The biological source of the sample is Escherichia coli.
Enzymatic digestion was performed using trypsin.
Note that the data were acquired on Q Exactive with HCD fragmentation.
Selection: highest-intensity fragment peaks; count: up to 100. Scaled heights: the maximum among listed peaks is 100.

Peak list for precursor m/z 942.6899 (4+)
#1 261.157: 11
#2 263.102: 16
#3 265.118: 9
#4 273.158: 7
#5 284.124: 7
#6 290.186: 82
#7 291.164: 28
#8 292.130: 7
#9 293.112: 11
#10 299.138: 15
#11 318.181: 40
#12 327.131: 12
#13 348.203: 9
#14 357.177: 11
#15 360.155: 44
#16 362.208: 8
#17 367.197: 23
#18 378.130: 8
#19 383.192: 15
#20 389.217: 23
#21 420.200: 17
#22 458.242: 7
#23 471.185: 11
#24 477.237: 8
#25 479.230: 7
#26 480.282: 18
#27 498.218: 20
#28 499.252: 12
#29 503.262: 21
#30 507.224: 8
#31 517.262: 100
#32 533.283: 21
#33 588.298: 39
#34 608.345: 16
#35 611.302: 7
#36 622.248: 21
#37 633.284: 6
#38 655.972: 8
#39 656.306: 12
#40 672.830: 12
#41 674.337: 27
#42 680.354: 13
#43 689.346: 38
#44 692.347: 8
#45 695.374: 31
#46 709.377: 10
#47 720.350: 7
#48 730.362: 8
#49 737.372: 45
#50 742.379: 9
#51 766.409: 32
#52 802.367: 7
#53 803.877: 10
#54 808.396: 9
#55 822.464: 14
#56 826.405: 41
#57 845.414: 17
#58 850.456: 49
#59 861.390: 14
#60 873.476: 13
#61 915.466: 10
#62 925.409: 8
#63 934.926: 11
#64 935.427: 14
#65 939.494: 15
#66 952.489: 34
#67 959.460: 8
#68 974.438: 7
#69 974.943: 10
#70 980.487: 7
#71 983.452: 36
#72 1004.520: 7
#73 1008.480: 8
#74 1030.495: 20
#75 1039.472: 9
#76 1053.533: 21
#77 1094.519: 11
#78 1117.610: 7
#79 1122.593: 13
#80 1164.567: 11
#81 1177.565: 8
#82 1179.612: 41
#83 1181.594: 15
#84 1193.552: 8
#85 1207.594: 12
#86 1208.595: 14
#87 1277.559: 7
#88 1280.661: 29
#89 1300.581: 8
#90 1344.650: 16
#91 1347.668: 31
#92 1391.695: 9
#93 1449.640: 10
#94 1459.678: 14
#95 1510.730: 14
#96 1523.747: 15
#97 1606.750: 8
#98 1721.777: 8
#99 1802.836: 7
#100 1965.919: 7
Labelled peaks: 517.26: y5; 290.19: a2; 850.46: b7; 737.37: b6; 360.16: int PFD; 826.41: y8; 318.18: b2; 588.30: y6; 689.35: y7; 983.45: y17++; 1347.67: b12; 291.16: y3; 674.34: b12++; 389.22: b3; 622.25: int PFDFD; 503.26: b4; 1053.53: y10; 498.22: int PGIDD; 420.20: int ANPH; 1344.65: y12; 263.10: int FD; 383.19: int PGID; 299.14: int YY-CO; 939.49: y9; 1181.59: y11; 1510.73: b13; 822.46: a7; 861.39: y15++; 935.43: y16++ isotope; 1459.68: y13; 656.31: y17+++ isotope; 327.13: int YY; 499.25: y5-H2O; 672.83: y12++; 293.11: int YE; 934.93: y16++; 1164.57: y11-NH3; 803.88: y14++; 974.94: y17-NH3++; 709.38: a6; 348.20: int PHL; 808.40: y8-H2O; 265.12: int YE-CO; 378.13: int DFD; 655.97: y17+++; 1606.75: y14; 1721.78: y15; 507.22: int PFDF; 974.44: y17-H2O++; 284.12: int PEG; 1117.61: b10; 292.13: int YQ; 720.35: b6-NH3; 1802.84: b15; 273.16: y3-H2O
Best match: [Carbamidomethyl]-IFANPHLPGIDDYYEPFDFDYQNLHTAPEGSK
ID confidence: fair
Neutral mass: 3766.730 Da